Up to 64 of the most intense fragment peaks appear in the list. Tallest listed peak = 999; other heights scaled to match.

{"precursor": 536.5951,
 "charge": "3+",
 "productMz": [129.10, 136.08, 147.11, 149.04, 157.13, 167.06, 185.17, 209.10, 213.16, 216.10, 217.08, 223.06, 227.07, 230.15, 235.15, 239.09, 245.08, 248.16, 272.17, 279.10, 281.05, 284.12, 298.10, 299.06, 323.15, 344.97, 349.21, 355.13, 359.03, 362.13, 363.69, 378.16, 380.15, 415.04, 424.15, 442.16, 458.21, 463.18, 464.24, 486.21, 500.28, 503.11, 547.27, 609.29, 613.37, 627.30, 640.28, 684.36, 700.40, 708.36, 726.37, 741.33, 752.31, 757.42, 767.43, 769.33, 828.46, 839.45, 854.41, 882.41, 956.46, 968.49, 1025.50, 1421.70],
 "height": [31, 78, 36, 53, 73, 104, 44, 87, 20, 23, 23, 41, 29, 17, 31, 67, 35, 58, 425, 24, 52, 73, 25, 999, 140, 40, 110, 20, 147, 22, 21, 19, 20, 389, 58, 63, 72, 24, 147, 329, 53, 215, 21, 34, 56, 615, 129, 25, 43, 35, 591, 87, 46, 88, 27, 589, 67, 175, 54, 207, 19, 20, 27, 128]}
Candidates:
- AHNYPGEIVYDTTK, 99%
Modified residues: none
Formula: C72H106N18O24
Backbone bonds with an ion: 11 of 13
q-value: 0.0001
Precursor neutral mass: 1606.763 Da
Stretches of unproven order: A1-H2, P5-G6
Peak labels:
- y1-18, 129.10
- Y immonium, 136.08
- y1, 147.11
- int IV-28, 185.17
- b2, 209.10
- int IV, 213.16
- int DT, 217.08
- y2-18, 230.15
- y2, 248.16
- int YD, 279.10
- int PGE, 284.12
- b3, 323.15
- y3, 349.21
- int YDT-18, 362.13
- y6^2, 363.69
- int VYD, 378.16
- int YDT, 380.15
- a4, 458.21
- y4, 464.24
- b4, 486.21
- y5-18, 609.29
- y5, 627.30
- b6, 640.28
- y6-18, 708.36
- y6, 726.37
- a7, 741.33
- b7-17, 752.31
- b7, 769.33
- y7, 839.45
- a8, 854.41
- b8, 882.41
- y8, 968.49

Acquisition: Species listed for the study: Spodoptera frugiperda and Trichoplusia ni. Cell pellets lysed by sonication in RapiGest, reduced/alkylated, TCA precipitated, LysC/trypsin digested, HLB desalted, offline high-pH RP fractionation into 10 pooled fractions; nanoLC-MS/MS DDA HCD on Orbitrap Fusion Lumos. Sample details: strain: High Five; material: cells; extract: tryptic peptides, high pH reversed-phase prefractionated; method: MaxQuant Andromeda peak list, HCD FTMS. For digestion, trypsin was used. These are deconvoluted peaks, so an ion of higher charge, the precursor included, can appear at its 1+ m/z.